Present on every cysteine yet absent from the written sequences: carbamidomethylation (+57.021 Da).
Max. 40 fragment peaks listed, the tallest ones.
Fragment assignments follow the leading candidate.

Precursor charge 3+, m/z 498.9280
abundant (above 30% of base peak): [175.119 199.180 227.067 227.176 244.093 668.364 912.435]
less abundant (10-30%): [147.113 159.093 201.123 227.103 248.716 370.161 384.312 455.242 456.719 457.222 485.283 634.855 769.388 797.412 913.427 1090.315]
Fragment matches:
175.119 y1
668.364 y5
797.412 y6
912.435 y7
456.719 y7++
244.093 b2
227.067 b2-NH3
199.180 internal IL-CO
227.176 internal IL
159.093 W immonium
457.222 y7++ isotope
Best match: DQILLDEGIWHR [0.90]
Mods: none | Formula: C67H103N19O20 | Bond coverage: 5 of 11 | Species: Caenorhabditis elegans | Measured neutral mass: 1493.762 Da

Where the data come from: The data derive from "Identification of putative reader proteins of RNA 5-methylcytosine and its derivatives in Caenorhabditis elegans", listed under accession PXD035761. The sample was taken from Caenorhabditis elegans. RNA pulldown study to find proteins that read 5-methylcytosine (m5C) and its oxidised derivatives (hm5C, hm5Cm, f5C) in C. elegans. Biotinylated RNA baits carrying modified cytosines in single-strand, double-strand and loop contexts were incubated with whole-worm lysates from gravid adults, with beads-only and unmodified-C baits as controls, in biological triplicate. Proteins were cut into peptides with trypsin. Tandem mass spectra were obtained on Q Exactive. Fragments with a clear isotope pattern were recalculated as singly charged ions.